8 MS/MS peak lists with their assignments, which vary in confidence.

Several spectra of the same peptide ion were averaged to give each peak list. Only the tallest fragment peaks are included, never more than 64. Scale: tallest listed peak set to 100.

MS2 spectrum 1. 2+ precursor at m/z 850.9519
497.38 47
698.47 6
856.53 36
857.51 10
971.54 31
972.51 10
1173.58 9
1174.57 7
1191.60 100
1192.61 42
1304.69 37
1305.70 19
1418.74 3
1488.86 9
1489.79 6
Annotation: 1191.60 [y11] | 497.38 [y4] | 1192.61 [y11 13C] | 1304.69 [y12] | 856.53 [y8] | 971.54 [y9] | 1305.70 [y12 13C] | 857.51 [y8 13C] | 972.51 [y9 13C] | 1173.58 [y11-H2O] | 1488.86 [y14] | 698.47 [y6] | 1489.79 [y14 13C]
Proposed peptide: IVALLGYDTGSNPPQR
Confidence in the match: good, 90%

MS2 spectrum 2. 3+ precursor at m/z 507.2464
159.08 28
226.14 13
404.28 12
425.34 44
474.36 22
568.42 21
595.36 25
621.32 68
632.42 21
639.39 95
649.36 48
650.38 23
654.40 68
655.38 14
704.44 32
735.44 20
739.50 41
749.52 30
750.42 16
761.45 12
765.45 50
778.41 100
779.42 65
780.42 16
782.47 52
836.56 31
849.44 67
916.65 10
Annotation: 639.39 [b6] | 654.40 [y5] | 782.47 [y6] | 425.34 [y3] | 655.38 [y5 13C]
Proposed peptide: HDDIASVQNDIHR
Confidence in the match: good, 90%

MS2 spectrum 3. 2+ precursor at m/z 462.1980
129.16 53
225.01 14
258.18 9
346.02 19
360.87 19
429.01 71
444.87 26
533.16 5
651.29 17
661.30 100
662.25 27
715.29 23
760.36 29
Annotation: no ion series assigned
Proposed peptide: GSENM[+15.9949]DVR
Confidence in the match: tentative, 60%
Other contenders: something else - tentative, 40%

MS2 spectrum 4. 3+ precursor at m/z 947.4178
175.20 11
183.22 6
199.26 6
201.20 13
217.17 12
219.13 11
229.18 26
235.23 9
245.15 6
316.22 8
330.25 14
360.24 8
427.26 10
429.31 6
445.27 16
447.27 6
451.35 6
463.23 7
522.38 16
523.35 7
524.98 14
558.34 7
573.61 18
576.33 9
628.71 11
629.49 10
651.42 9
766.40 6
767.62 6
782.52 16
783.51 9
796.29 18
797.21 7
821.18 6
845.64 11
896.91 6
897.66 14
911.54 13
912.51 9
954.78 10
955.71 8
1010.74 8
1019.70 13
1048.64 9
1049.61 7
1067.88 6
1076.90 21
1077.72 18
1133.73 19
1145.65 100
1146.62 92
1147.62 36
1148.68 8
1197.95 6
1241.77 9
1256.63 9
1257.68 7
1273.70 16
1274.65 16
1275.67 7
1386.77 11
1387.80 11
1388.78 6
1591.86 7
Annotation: 1145.65 [y9] | 1146.62 [y9 13C] | 229.18 [b2] | 1076.90 [y18^2] | 796.29 [y13^2] | 573.61 [y9^2] | 1273.70 [y10] | 522.38 [y4] | 782.52 [y6] | 1274.65 [y10 13C] | 524.98 [y8^2 or b9^2] | 911.54 [y7] | 201.20 [a2] | 1387.80 [y11 13C] | 175.20 [y1] | 1386.77 [y11] | 954.78 [y16^2] | 912.51 [y7 13C] | 1256.63 [y10-NH3] | 576.33 [b5] | 1048.64 [y8] | 783.51 [y6 13C] | 651.42 [y5] | 360.24 [b3] | 1257.68 [y10-NH3 13C] | 558.34 [b5-H2O] | 1049.61 [y8 13C] | 523.35 [y4 13C] | 429.31 [b4-H2O] | 447.27 [b4] | 451.35 [y3] | 1197.95 [y20^2]
Proposed peptide: IDMSELDEDSDGFLQPHEMEAYIR
Confidence in the match: firm, 99%

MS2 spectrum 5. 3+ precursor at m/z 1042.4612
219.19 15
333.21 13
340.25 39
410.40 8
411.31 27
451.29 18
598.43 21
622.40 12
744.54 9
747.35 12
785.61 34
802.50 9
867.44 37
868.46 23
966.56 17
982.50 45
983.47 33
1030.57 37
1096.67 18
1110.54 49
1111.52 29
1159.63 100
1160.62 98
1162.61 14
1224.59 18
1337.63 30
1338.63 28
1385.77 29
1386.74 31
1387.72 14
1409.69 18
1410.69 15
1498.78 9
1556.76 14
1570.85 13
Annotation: 1159.63 [b9] | 1030.57 [b8] | 785.61 [b13^2] | 983.47 [y8] | 1386.74 [b11 13C] | 1385.77 [b11] | 1111.52 [y9] | 1338.63 [y11] | 868.46 [y7] | 598.43 [b5] | 1409.69 [y12] | 451.29 [b4] | 1224.59 [y10] | 1410.69 [y12 13C] | 1556.76 [y13] | 1162.61 [y20-H2O^2] | 622.40 [y5] | 1498.78 [b12]
Proposed peptide: HLAEFWM[+15.9949]VEPEIAFANLQDDMN[+0.9840]C[+57.0215]AEK
Confidence in the match: tentative, 45%
Other contenders: HLAEFWM[+15.9949]VEPEIAFANLQ[+0.9840]DDMNC[+57.0215]AEK - speculative, 35%; HLAEFWM[+15.9949]VEPEIAFAN[+0.9840]LQDDMNC[+57.0215]AEK - speculative, 15%
The fragments leave the site open.

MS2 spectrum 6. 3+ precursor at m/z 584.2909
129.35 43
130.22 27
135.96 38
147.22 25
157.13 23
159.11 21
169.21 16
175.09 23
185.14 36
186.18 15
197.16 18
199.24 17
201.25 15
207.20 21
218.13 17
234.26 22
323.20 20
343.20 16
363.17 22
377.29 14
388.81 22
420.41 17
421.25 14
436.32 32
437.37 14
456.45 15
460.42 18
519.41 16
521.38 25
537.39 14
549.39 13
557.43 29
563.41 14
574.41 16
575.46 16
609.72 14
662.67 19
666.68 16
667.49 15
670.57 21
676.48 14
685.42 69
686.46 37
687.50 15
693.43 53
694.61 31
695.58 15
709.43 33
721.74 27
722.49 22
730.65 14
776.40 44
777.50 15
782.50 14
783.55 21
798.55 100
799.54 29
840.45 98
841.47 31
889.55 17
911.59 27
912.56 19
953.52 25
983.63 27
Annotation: 798.55 [b8] | 840.45 [y7] | 685.42 [b7] | 693.43 [y6] | 129.35 [b2 or y1-H2O] | 686.46 [b7 13C] | 841.47 [y7 13C] | 694.61 [y6 13C] | 557.43 [b6] | 799.54 [b8 13C] | 911.59 [b9] | 147.22 [y1] | 953.52 [y8] | 521.38 [y4] | 234.26 [y2] | 159.11 [immonium W] | 912.56 [b9 13C] | 460.42 [b5] | 420.41 [y3] | 666.68 [b13^2] | 456.45 [b9^2] | 549.39 [b11-H2O^2]
Proposed peptide: GAPHPPQLLM[+15.9949]GDTWSK
Confidence in the match: good, 90%
Other contenders: GAPHPPQLLMGDTW[+15.9949]SK - speculative, 10%
The fragments leave the site open.

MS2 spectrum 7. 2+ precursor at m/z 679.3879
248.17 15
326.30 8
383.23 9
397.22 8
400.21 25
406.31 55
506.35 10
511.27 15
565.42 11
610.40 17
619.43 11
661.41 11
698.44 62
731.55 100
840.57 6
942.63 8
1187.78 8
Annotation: 731.55 [y7] | 406.31 [y4] | 400.21 [b4] | 610.40 [b6-NH3] | 248.17 [y2] | 511.27 [b5-NH3] | 383.23 [b4-NH3] | 1187.78 [y11]
Proposed peptide: IGNDQVLIVGTTK
Confidence in the match: good, 90%

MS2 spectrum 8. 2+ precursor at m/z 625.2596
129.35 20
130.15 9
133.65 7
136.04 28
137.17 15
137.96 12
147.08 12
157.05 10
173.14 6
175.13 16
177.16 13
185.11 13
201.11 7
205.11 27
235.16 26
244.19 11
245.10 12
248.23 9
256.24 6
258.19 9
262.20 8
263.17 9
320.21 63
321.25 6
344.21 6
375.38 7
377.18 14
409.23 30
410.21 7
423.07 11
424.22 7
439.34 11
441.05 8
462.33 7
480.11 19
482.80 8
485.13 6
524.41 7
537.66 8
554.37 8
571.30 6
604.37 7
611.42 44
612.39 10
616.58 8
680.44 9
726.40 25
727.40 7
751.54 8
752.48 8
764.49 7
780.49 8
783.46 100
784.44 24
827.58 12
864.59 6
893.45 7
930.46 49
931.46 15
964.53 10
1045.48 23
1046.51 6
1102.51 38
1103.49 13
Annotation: 783.46 [y7] | 320.21 [b3] | 930.46 [y8] | 611.42 [y5] | 1102.51 [y10] | 409.23 [y3] | 205.11 [b2] | 726.40 [y6 or b7] | 784.44 [y7 13C] | 1045.48 [y9] | 175.13 [y1] | 931.46 [y8 13C] | 1103.49 [y10 13C] | 177.16 [a2] | 245.10 [y2-NH3] | 439.34 [a4] | 244.19 [y2-H2O] | 157.05 [y1-H2O] | 612.39 [y5 13C] | 262.20 [y2] | 410.21 [y3 13C] | 1046.51 [y9 13C]
Proposed peptide: FGDFGDSDFSR
Confidence in the match: firm, 99%

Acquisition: Source organism: Zea mays. Note that fragmentation was by HCD. Fragment m/z values are accurate only to about 0.5.